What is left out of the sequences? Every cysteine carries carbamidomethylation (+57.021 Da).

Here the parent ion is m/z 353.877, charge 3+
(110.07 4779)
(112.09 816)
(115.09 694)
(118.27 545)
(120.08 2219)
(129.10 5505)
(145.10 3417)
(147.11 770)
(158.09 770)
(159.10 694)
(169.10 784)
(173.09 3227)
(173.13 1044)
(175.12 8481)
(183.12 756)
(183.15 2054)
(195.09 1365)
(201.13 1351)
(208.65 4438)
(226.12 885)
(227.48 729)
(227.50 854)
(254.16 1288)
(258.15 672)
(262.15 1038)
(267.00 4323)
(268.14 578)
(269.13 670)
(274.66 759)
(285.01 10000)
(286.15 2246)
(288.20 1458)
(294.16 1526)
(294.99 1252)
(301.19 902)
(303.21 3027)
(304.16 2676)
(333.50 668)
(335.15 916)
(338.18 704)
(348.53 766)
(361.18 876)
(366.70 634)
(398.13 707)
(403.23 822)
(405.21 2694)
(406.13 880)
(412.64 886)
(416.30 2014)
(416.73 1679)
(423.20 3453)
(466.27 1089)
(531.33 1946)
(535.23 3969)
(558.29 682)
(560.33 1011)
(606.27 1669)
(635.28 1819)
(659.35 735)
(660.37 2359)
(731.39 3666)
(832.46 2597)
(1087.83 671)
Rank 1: KVTAEDLKR (99%)
PTMs: none
Chemical formula: C45H82N14O15
Bonds covered: 8 of 8
Source protein: Interleukin-1 receptor accessory protein (IL1RAP, A0A3Q1MKU4)
Residues whose order the peaks leave open: none
Ions assigned:
(110.07 4779) = unassigned
(112.09 816) = immonium R-17
(115.09 694) = unassigned
(118.27 545) = unassigned
(120.08 2219) = unassigned
(129.10 5505) = unassigned
(145.10 3417) = unassigned
(147.11 770) = unassigned
(158.09 770) = y1-17
(159.10 694) = unassigned
(169.10 784) = unassigned
(173.09 3227) = unassigned
(173.13 1044) = unassigned
(175.12 8481) = y1
(183.12 756) = unassigned
(183.15 2054) = unassigned
(195.09 1365) = unassigned
(201.13 1351) = unassigned
(208.65 4438) = y3^2
(226.12 885) = unassigned
(227.48 729) = unassigned
(227.50 854) = unassigned
(254.16 1288) = unassigned
(258.15 672) = unassigned
(262.15 1038) = unassigned
(267.00 4323) = unassigned
(268.14 578) = unassigned
(269.13 670) = unassigned
(274.66 759) = unassigned
(285.01 10000) = unassigned
(286.15 2246) = unassigned
(288.20 1458) = unassigned
(294.16 1526) = unassigned
(294.99 1252) = unassigned
(301.19 902) = unassigned
(303.21 3027) = y2
(304.16 2676) = unassigned
(333.50 668) = unassigned
(335.15 916) = unassigned
(338.18 704) = unassigned
(348.53 766) = unassigned
(361.18 876) = unassigned
(366.70 634) = unassigned
(398.13 707) = unassigned
(403.23 822) = unassigned
(405.21 2694) = unassigned
(406.13 880) = unassigned
(412.64 886) = unassigned
(416.30 2014) = y3
(416.73 1679) = y7^2
(423.20 3453) = unassigned
(466.27 1089) = y8^2
(531.33 1946) = y4
(535.23 3969) = unassigned
(558.29 682) = unassigned
(560.33 1011) = unassigned
(606.27 1669) = unassigned
(635.28 1819) = unassigned
(659.35 735) = unassigned
(660.37 2359) = y5
(731.39 3666) = y6
(832.46 2597) = y7
(1087.83 671) = unassigned

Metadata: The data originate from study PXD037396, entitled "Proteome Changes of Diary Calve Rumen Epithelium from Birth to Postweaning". Species: Bos taurus. Conditions of this sample: strain: Holstein; material: rumen epithelium. Protein digestion was performed with trypsin. The fragmentation method was HCD, and the measurements were made on Q Exactive HF.